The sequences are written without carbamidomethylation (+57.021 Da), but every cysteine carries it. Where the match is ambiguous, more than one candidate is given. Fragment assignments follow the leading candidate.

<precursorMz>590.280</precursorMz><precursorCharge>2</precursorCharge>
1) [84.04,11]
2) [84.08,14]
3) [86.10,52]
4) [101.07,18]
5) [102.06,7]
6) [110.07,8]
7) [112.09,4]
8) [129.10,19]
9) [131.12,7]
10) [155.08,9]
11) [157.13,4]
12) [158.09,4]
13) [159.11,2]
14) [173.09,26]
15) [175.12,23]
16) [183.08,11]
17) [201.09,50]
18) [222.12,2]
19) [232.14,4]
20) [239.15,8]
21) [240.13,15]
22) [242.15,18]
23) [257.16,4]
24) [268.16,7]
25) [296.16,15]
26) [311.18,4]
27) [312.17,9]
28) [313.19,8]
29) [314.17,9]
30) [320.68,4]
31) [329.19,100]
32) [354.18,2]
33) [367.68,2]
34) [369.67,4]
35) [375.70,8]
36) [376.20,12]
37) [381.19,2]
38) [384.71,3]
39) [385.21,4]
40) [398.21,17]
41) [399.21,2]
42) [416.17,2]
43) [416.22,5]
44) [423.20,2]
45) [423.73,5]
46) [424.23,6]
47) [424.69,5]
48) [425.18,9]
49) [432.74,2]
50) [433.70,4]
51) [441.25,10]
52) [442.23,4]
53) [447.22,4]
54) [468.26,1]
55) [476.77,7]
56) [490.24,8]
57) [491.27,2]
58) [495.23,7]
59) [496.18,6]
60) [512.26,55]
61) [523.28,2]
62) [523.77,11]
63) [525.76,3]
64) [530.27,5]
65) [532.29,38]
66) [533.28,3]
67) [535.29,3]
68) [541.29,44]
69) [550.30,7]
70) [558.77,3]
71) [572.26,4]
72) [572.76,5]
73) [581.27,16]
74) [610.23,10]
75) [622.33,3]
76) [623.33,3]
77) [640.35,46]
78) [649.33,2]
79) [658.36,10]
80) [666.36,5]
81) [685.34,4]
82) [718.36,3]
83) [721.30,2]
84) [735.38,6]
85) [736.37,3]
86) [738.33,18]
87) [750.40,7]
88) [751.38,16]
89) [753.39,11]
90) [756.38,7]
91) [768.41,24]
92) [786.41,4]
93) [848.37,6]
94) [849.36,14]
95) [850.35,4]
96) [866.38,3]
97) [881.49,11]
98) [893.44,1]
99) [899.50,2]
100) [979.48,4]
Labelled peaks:
  175.12 y1
  232.14 y2
  329.19 y3
  496.18 y4
  610.23 y5
  738.33 y6
  369.67 y6 2+
  866.38 y7
  433.70 y7 2+
  979.48 y8
  490.24 y8 2+
  525.76 y9 2+
  201.09 b2
  314.17 b3
  442.23 b4
  158.09 y1-NH3
  311.18 y3-H2O
  312.17 y3-NH3
  398.21 y4-H3PO4
  512.26 y5-H3PO4
  640.35 y6-H3PO4
  721.30 y6-NH3
  320.68 y6-H3PO4 2+
  768.41 y7-H3PO4
  848.37 y7-H2O
  849.36 y7-NH3
  384.71 y7-H3PO4 2+
  424.69 y7-H2O 2+
  425.18 y7-NH3 2+
  881.49 y8-H3PO4
  441.25 y8-H3PO4 2+
  476.77 y9-H3PO4 2+
  183.08 b2-H2O
  296.16 b3-H2O
  666.36 b6-H2O
  753.39 b7-H3PO4
  102.06 a1
  173.09 a2
  541.29 precursor-H3PO4 2+
  581.27 precursor-H2O 2+
  155.08 int. PG
  242.15 int. LQ
  257.16 int. QK
  313.19 int. ALQ
  84.04 immonium E-H2O
  84.08 immonium K-NH3
  86.10 immonium L/I
  101.07 immonium Q
  112.09 immonium R-NH3
Best match: EALQKNS[Phospho]PGR
Confidence: 0.98
Mods: phosphorylation on S7; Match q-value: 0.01; Source protein: Translocon-associated protein subunit alpha (MEDL_60177, A0A8S3V1R7); Order not fixed by the main ion series: none

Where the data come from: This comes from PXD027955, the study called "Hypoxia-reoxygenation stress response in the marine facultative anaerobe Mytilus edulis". The biological material was derived from Mytilus edulis. The sample: material: digestive gland mitochondria; extract: phosphoprotein enrichment; treatment: normoxic control. The proteins were cleaved with trypsin. The mass spectrometer used for acquisition was Q Exactive.